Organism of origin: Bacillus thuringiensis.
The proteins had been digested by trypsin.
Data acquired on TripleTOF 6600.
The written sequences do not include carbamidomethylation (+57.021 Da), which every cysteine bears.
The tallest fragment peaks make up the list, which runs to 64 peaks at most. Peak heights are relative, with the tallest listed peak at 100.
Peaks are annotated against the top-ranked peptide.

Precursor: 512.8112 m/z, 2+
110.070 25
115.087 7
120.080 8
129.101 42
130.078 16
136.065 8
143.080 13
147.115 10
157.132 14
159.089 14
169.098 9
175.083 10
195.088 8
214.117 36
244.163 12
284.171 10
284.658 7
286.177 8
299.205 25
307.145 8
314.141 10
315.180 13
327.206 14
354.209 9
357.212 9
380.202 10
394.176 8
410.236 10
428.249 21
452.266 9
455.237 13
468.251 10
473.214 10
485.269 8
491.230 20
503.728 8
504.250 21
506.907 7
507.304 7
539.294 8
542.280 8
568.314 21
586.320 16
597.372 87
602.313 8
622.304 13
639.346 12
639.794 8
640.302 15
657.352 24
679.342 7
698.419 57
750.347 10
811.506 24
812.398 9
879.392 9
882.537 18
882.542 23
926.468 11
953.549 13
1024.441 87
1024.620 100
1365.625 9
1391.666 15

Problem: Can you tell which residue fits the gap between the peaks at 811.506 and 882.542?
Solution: The spacing of 71.036 matches alanine (A), whose residue mass is 71.037.

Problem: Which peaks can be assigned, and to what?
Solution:
ion	m/z
a2	115.087
y1-H2O	129.101
b2	143.080
y1	147.115
b3	214.117
y2	244.163
int AIT	286.177
a4	299.205
b4	327.206
int AAIT	357.212
b5-H2O	410.236
b5	428.249
y6	597.372
y7	698.419
y8	811.506
y9	882.542
p	1024.620

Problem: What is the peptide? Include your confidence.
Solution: AAAITPGKAPK
P(correct): 99%

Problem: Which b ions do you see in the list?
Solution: b2, b3, b4 and b5.

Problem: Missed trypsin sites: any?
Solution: The sequence shows 1: after K8.

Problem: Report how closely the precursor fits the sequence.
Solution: Calculated m/z: 512.8111; error: +0.2 ppm.

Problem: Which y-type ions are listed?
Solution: y1, y2, y6, y7, y8 and y9.